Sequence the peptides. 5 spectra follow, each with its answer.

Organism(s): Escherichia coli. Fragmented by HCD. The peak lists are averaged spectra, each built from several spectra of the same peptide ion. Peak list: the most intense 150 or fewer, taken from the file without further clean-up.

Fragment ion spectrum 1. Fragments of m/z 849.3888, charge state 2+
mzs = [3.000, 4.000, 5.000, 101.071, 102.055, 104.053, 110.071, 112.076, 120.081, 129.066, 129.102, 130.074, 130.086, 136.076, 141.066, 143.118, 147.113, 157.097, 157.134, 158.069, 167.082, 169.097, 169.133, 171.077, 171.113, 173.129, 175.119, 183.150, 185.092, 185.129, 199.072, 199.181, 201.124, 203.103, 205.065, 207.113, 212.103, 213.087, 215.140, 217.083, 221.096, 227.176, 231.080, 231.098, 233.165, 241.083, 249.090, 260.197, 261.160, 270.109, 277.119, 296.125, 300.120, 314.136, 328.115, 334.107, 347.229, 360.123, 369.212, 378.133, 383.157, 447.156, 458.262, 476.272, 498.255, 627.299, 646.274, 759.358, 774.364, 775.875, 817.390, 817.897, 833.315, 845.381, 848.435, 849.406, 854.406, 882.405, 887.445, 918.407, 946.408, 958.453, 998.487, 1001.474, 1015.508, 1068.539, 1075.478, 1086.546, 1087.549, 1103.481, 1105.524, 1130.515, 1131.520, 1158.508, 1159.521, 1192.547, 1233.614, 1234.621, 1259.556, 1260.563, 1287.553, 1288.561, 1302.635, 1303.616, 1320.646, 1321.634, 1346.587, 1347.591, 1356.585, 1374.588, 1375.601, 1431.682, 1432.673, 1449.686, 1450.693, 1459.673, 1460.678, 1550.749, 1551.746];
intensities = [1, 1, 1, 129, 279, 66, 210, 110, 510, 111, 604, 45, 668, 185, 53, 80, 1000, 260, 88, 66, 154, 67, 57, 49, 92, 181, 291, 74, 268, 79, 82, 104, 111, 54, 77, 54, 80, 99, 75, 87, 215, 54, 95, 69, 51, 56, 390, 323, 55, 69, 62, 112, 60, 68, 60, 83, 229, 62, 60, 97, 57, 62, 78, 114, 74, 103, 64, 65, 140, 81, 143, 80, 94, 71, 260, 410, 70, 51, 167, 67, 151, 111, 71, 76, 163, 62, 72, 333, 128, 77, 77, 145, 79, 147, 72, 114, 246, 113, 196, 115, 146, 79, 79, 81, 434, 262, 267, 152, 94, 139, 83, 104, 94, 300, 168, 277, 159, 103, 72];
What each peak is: 147.113 (y1) | 260.197 (y2) | 347.229 (y3) | 476.272 (y4) | 627.299 (y5) | 774.364 (y6) | 887.445 (y7) | 1015.508 (y8) | 1086.546 (y9) | 1233.614 (y10) | 1320.646 (y11) | 1449.686 (y12) | 1550.749 (y13) | 775.875 (y13++) | 249.090 (b2) | 378.133 (b3) | 129.102 (y1-H2O) | 130.086 (y1-NH3) | 458.262 (y4-H2O) | 998.487 (y8-NH3) | 1068.539 (y9-H2O) | 1302.635 (y11-H2O) | 1303.616 (y11-NH3) | 1431.682 (y12-H2O) | 185.092 (b2-CH4SO) | 231.080 (b2-H2O) | 314.136 (b3-CH4SO) | 360.123 (b3-H2O) | 447.156 (b4-H2O) | 1158.508 (b10-CH4SO) | 1287.553 (b11-CH4SO) | 1374.588 (b12-CH4SO) | 221.096 (a2) | 817.390 (precursor-CH4SO++) | 173.129 (SL-CO internal) | 199.072 (ES-H2O internal) | 201.124 (SL internal) | 203.103 (TE-CO internal) | 213.087 (TE-H2O internal) | 217.083 (ES internal) | 231.098 (TE internal) | 233.165 (LF-CO internal) | 261.160 (LF internal) | 101.071 (imm(Q)) | 102.055 (imm(E)) | 104.053 (imm(M)) | 120.081 (imm(F)) | 817.897 (precursor-CH4SO++ isotope) | 1087.549 (y9 isotope) | 1159.521 (b10-CH4SO isotope) | 1234.621 (y10 isotope) | 1288.561 (b11-CH4SO isotope) | 1321.634 (y11 isotope) | 1375.601 (b12-CH4SO isotope) | 1432.673 (y12-H2O isotope) | 1450.693 (y12 isotope) | 1551.746 (y13 isotope)
Ranked matches:
  M[+15.9949]TESFAQLFEESLK with a sodium ion in place of a proton (+21.982 Da); the site is not settled 99%

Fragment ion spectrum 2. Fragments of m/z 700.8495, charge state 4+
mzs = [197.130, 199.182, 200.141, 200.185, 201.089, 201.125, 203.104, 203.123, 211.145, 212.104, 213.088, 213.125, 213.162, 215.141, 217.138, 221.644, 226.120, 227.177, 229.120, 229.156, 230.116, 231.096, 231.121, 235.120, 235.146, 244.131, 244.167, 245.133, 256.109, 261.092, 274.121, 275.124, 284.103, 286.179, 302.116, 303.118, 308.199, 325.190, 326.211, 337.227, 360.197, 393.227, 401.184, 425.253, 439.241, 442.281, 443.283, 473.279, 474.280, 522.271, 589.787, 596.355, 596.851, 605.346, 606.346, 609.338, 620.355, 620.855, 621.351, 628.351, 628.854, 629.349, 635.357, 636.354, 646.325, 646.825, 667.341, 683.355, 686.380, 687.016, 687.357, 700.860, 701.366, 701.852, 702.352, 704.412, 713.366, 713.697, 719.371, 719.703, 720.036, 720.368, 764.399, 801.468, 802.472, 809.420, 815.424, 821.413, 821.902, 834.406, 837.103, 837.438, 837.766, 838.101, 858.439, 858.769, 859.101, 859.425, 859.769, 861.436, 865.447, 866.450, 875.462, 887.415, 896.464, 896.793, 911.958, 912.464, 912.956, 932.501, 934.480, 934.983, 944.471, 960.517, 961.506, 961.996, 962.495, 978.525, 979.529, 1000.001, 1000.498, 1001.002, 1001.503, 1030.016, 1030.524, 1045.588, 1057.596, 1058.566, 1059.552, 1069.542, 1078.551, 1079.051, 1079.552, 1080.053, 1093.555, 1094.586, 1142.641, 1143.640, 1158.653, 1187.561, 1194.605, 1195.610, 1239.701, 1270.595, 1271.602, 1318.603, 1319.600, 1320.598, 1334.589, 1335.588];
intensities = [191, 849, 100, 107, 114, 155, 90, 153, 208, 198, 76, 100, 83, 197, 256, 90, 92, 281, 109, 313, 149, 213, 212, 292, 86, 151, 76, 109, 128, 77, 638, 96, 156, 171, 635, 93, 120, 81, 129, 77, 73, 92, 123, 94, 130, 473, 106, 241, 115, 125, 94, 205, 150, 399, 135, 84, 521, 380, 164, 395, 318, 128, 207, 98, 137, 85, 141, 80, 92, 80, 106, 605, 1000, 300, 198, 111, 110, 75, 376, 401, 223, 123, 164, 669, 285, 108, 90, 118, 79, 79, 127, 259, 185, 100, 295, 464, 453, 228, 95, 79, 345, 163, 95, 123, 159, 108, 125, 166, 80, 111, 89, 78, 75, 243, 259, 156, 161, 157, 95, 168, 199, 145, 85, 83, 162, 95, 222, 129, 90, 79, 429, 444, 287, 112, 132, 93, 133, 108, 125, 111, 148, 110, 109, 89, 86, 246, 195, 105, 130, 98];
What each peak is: 393.227 (y3) | 522.271 (y4) | 635.357 (y5) | 764.399 (y6) | 865.447 (y7) | 1093.555 (y9) | 1194.605 (y10) | 719.371 (y12++) | 861.436 (y14++) | 1030.016 (y17++) | 687.016 (y17+++) | 1078.551 (y18++) | 302.116 (b2) | 401.184 (b3) | 960.517 (y8-H2O) | 1069.542 (y18-H2O++) | 284.103 (b2-H2O) | 274.121 (a2) | 700.860 (precursor++++) | 275.124 (a2 isotope) | 303.118 (b2 isotope) | 636.354 (y5 isotope) | 687.357 (y17+++ isotope) | 866.450 (y7 isotope) | 961.506 (y8-H2O isotope) | 962.495 (y8-H2O 2nd isotope) | 1030.524 (y17++ isotope) | 1079.051 (y18++ isotope) | 1079.552 (y18++ 2nd isotope) | 1080.053 (y18++ 3rd isotope) | 1195.610 (y10 isotope)
Ranked matches:
  N[+0.9840]WVMIPHVTHFDKTDITELEAFR 99%

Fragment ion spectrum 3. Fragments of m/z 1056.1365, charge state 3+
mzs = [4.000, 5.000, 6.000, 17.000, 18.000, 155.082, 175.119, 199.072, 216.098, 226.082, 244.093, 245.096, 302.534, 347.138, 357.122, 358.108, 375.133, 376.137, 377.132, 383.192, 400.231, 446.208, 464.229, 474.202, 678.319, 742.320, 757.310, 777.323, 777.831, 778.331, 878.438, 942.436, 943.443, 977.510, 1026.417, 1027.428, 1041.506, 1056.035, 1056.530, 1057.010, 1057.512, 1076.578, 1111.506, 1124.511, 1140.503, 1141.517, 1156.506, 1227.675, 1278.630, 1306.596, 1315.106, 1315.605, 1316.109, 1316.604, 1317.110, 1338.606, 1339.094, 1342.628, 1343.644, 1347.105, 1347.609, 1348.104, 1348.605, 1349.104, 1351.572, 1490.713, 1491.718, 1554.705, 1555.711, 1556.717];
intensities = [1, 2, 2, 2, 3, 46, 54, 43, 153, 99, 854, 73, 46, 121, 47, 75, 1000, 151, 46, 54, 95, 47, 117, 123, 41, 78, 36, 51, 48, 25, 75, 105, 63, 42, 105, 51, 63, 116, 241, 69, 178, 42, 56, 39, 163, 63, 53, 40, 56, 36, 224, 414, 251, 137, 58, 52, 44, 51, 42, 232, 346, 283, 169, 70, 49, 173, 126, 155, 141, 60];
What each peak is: 175.119 (y1) | 464.229 (y4) | 742.320 (y6) | 942.436 (y8) | 1041.506 (y9) | 1342.628 (y12) | 1554.705 (y14) | 1347.105 (y25++) | 244.093 (b2) | 375.133 (b3) | 474.202 (b4) | 1156.506 (b22++) | 400.231 (y4-CH4SO) | 678.319 (y6-CH4SO) | 878.438 (y8-CH4SO) | 977.510 (y9-CH4SO) | 1076.578 (y10-CH4SO) | 1278.630 (y12-CH4SO) | 1490.713 (y14-CH4SO) | 1315.106 (y25-CH4SO++) | 226.082 (b2-H2O) | 357.122 (b3-H2O) | 358.108 (b3-NH3) | 216.098 (a2) | 347.138 (a3) | 446.208 (a4) | 155.082 (PG internal) | 383.192 (PGVE internal) | 245.096 (b2 isotope) | 376.137 (b3 isotope) | 943.443 (y8 isotope) | 1315.605 (y25-CH4SO++ isotope) | 1316.109 (y25-CH4SO++ 2nd isotope) | 1316.604 (y25-CH4SO++ 3rd isotope) | 1343.644 (y12 isotope) | 1347.609 (y25++ isotope) | 1348.104 (y25++ 2nd isotope) | 1348.605 (y25++ 3rd isotope) | 1491.718 (y14-CH4SO isotope) | 1555.711 (y14 isotope) | 1556.717 (y14 2nd isotope)
Ranked matches:
  NEMVPGVEGGMTC[+57.0215]HLPDSDVVSIYDAAM[+15.9949]R 90%

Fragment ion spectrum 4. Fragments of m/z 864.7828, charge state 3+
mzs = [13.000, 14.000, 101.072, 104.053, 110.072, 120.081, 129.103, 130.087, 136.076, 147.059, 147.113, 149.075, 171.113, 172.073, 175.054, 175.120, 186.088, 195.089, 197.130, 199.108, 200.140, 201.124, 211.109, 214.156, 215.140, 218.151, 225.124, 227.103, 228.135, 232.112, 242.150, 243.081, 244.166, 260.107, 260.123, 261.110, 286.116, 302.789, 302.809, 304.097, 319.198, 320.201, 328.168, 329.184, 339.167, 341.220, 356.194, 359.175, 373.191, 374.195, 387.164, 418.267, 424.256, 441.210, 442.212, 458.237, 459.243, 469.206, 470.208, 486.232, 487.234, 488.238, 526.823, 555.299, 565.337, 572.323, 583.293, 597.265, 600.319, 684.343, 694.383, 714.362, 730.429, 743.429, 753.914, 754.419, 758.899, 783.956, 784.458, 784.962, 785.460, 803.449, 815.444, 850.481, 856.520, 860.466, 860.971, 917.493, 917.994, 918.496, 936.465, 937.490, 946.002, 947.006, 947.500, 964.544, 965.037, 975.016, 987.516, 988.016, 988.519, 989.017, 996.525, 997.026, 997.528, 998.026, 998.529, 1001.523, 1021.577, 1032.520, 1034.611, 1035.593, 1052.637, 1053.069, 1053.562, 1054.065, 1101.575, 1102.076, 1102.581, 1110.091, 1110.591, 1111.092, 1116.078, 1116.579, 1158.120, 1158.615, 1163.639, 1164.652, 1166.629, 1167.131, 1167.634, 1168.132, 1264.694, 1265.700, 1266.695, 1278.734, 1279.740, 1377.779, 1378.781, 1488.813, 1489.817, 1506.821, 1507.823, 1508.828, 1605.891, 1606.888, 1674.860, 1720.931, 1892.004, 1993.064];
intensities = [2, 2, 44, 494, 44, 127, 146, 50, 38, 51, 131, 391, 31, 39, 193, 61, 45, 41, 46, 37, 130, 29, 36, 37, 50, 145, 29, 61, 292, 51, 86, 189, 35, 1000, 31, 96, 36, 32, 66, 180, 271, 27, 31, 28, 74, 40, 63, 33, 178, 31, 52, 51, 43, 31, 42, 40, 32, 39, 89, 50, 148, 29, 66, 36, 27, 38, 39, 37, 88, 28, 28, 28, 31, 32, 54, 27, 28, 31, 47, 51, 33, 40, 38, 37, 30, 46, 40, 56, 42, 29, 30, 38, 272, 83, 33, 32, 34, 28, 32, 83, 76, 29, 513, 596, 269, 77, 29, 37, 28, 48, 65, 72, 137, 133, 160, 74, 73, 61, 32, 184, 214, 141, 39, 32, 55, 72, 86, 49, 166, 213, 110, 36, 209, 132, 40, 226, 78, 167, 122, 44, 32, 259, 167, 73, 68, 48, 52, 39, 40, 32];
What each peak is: 147.113 (y1) | 218.151 (y2) | 319.198 (y3) | 418.267 (y4) | 565.337 (y5) | 694.383 (y6) | 850.481 (y7) | 1034.611 (y9) | 1163.639 (y10) | 1264.694 (y11) | 1377.779 (y12) | 1506.821 (y13) | 753.914 (y13++) | 1605.891 (y14) | 803.449 (y14++) | 860.466 (y15++) | 917.493 (y16++) | 946.002 (y17++) | 996.525 (y18++) | 1053.069 (y19++) | 260.107 (b2) | 373.191 (b3) | 129.103 (y1-H2O) | 130.087 (y1-NH3) | 200.140 (y2-H2O) | 201.124 (y2-NH3) | 1488.813 (y13-H2O) | 937.490 (y17-NH3++) | 987.516 (y18-H2O++) | 988.016 (y18-NH3++) | 1101.575 (y20-H2O++) | 1158.120 (y21-H2O++) | 243.081 (b2-NH3) | 470.208 (b4-H2O) | 583.293 (b5-H2O) | 684.343 (b6-H2O) | 232.112 (a2) | 172.073 (GN internal) | 197.130 (IT-H2O internal) | 214.156 (QL-CO internal) | 215.140 (IT internal) | 242.150 (QL internal) | 286.116 (GNN internal) | 387.164 (TGNN internal) | 101.072 (imm(Q)) | 104.053 (imm(M)) | 120.081 (imm(F)) | 261.110 (b2 isotope) | 320.201 (y3 isotope) | 374.195 (b3 isotope) | 754.419 (y13++ isotope) | 860.971 (y15++ isotope) | 917.994 (y16++ isotope) | 918.496 (y16++ 2nd isotope) | 988.519 (y18-NH3++ isotope) | 989.017 (y18-NH3++ 2nd isotope) | 997.026 (y18++ isotope) | 997.528 (y18++ 2nd isotope) | 998.026 (y18++ 3rd isotope) | 1053.562 (y19++ isotope) | 1054.065 (y19++ 2nd isotope) | 1102.076 (y20-H2O++ isotope) | 1102.581 (y20-H2O++ 2nd isotope) | 1158.615 (y21-H2O++ isotope) | 1164.652 (y10 isotope) | 1265.700 (y11 isotope) | 1266.695 (y11 2nd isotope) | 1378.781 (y12 isotope) | 1489.817 (y13-H2O isotope) | 1507.823 (y13 isotope) | 1508.828 (y13 2nd isotope) | 1606.888 (y14 isotope)
Ranked matches:
  MQLN[+0.9840]ITGNNVEITEALREFVTAK 98%

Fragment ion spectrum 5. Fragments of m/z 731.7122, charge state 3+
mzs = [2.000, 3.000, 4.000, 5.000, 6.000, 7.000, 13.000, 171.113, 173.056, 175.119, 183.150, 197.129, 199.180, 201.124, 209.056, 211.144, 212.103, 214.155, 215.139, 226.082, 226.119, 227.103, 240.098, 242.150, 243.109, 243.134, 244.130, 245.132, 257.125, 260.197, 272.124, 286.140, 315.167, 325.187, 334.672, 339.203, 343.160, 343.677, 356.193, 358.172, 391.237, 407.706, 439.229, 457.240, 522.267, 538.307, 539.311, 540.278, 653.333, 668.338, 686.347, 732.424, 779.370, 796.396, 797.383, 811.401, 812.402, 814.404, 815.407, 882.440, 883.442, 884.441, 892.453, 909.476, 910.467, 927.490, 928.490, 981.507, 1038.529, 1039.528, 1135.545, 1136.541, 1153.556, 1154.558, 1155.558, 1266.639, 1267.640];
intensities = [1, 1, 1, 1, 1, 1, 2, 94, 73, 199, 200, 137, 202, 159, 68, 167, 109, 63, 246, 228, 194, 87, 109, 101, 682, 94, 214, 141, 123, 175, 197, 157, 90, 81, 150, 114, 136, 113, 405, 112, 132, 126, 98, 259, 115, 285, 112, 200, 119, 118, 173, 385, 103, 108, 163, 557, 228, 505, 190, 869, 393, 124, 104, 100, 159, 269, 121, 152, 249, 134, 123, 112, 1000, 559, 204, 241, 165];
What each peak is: 260.197 (y2) | 391.237 (y3) | 538.307 (y4) | 653.333 (y5) | 811.401 (y7) | 882.440 (y8) | 981.507 (y9) | 1038.529 (y10) | 1153.556 (y11) | 1266.639 (y12) | 243.109 (b2) | 356.193 (b3) | 457.240 (b4) | 686.347 (b6) | 814.404 (b7) | 927.490 (b8) | 1135.545 (y11-H2O) | 226.082 (b2-NH3) | 439.229 (b4-H2O) | 540.278 (b5-H2O) | 668.338 (b6-H2O) | 796.396 (b7-H2O) | 797.383 (b7-NH3) | 909.476 (b8-H2O) | 910.467 (b8-NH3) | 171.113 (VA internal) | 173.056 (N[+0.9840]G internal) | 197.129 (LT-H2O internal) | 214.155 (QL-CO internal) | 215.139 (LT internal) | 242.150 (QL internal) | 245.132 (ML internal) | 257.125 (QQ internal) | 272.124 (N[+0.9840]GV internal) | 286.140 (IN[+0.9840]G internal) | 343.160 (N[+0.9840]GVA internal) | 358.172 (TQQ internal) | 539.311 (y4 isotope) | 812.402 (y7 isotope) | 815.407 (b7 isotope) | 883.442 (y8 isotope) | 884.441 (y8 2nd isotope) | 928.490 (b8 isotope) | 1039.528 (y10 isotope) | 1136.541 (y11-H2O isotope) | 1154.558 (y11 isotope) | 1155.558 (y11 2nd isotope) | 1267.640 (y12 isotope)
Ranked matches:
  NQLTTQQLIN[+0.9840]GVAGTDFMLK 99%